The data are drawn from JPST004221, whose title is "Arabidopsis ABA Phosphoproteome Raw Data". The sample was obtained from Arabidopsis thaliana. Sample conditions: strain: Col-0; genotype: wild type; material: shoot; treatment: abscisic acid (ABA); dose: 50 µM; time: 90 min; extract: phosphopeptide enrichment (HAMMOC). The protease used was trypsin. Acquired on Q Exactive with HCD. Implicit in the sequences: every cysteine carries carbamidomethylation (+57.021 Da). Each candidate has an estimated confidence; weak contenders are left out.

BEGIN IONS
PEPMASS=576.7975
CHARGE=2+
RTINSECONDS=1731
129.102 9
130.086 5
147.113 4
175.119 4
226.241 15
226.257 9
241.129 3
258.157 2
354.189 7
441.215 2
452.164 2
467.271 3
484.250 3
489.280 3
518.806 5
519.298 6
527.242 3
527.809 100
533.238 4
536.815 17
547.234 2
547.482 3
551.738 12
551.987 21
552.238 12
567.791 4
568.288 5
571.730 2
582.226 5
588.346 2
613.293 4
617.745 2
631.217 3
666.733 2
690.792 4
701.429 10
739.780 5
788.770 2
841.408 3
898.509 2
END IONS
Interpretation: RNT(+79.97)LVTGGVR (secure)
Chemical formula: C44H82N17O17P
Monoisotopic mass: 1151.5812 Da
Share of listed intensity explained: 47%
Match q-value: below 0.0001
Order not shown by the fragments: R1-T3, T6-V9
What each peak is: {"175.119": "y1", "354.189": "b3-H3PO4", "452.164": "b3", "467.271": "b4-H3PO4", "489.280": "y5", "527.809": "precursor-H3PO4(2+)", "547.234": "b4-H2O", "567.791": "precursor-H2O(2+)", "568.288": "precursor-NH3(2+)", "588.346": "y6", "701.429": "y7", "898.509": "y9-H3PO4"}